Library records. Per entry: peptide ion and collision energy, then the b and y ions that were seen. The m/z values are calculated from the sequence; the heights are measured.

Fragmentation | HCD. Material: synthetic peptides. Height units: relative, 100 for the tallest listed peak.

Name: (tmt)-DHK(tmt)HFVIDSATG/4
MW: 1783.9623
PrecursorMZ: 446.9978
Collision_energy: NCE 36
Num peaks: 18
177.087 29 y2
241.632 2 b2^2+
326.196 67 b4^3+
345.197 22 b1
375.219 100 b5^3+
408.241 68 b6^3+
420.261 56 b3^2+
445.936 12 b7^3+
482.256 5 b2
484.278 35 b8^3+
488.790 100 b4^2+
513.289 8 b9^3+
536.968 1 b10^3+
562.324 35 b5^2+
611.858 24 b6^2+
668.401 4 b7^2+
725.914 11 b8^2+
769.430 2 b9^2+

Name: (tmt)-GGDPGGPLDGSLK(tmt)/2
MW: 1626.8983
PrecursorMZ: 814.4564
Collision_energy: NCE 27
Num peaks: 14
344.213 2 b2
376.276 6 y1
459.240 100 b3
489.360 2 y2
585.340 3 y10^2+
613.314 2 b5
633.413 29 y4
670.336 3 b6
748.440 2 y5
880.473 2 b8
958.577 2 y7
995.500 16 b9
1015.599 2 y8
1169.673 39 y10

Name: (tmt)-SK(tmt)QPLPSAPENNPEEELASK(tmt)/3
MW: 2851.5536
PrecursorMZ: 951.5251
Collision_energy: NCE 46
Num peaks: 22
317.202 11 b1
337.734 19 b2^2+
376.276 36 y1
401.763 100 b3^2+
450.289 23 b4^2+
463.308 56 y2
506.831 65 b5^2+
534.345 54 y3
555.358 5 b6^2+
598.874 22 b7^2+
634.392 5 b8^2+
647.429 26 y4
674.460 37 b2
776.472 13 y5
802.519 60 b3
899.571 12 b4
905.514 10 y6
1012.656 20 b5
1034.557 4 y7
1131.609 9 y8
1196.740 4 b7
1267.777 2 b8

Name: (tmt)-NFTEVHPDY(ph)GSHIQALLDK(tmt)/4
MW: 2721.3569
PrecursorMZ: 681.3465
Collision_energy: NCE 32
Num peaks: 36
302.697 2 y3^2+
344.213 3 b1
376.276 51 y1
458.787 3 y6^2+
479.253 44 b6^2+
491.303 72 y2
527.780 6 b7^2+
565.245 40 b12^3+
583.858 3 y8^2+
585.293 6 b8^2+
589.296 22 y13^3+
592.329 2 b3
602.940 16 b13^3+
604.387 86 y3
634.982 8 y14^3+
645.626 91 b14^3+
668.005 6 y15^3+
669.305 100 b15^3+
707.000 26 b16^3+
717.471 46 y4
721.372 43 b4
735.319 6 b10^2+
744.694 7 b17^3+
777.400 6 y11^2+
778.835 7 b11^2+
783.037 7 b18^3+
788.508 50 y5
820.440 57 b5
834.913 7 y12^2+
847.364 35 b12^2+
883.440 62 y13^2+
903.906 7 b13^2+
916.567 23 y6
951.969 4 y14^2+
957.499 17 b6
1029.651 5 y7

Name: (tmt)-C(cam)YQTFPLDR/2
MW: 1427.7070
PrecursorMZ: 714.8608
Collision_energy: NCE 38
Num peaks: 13
175.119 100 y1
290.146 7 y2
390.201 32 b1
500.283 21 y4
553.264 13 b2
647.351 10 y5
681.323 25 b3
748.399 8 y6
782.370 34 b4
876.457 3 y7
929.439 20 b5
1039.521 10 y8
1254.603 9 b8

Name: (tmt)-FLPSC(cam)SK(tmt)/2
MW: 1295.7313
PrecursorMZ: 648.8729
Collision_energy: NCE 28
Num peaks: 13
376.276 6 y1
377.239 73 b1
404.215 7 y5^2+
460.757 7 y6^2+
463.308 8 y2
490.323 100 b2
587.375 2 b3
623.338 6 y3
674.407 3 b4
710.370 8 y4
807.423 93 y5
834.438 2 b5
920.507 19 y6

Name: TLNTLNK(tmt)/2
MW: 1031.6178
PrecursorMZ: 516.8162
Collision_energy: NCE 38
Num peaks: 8
215.139 27 b2
329.182 12 b3
376.276 35 y1
430.230 5 b4
490.319 100 y2
603.403 44 y3
704.450 22 y4
818.493 25 y5

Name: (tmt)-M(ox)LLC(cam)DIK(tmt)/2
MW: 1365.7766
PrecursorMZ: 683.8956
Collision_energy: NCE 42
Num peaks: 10
376.276 79 y1
377.206 24 b1
489.360 100 y2
490.290 6 b2
603.374 3 b3
604.387 16 y3
763.404 1 b4
764.417 20 y4
877.501 12 y5
990.586 9 y6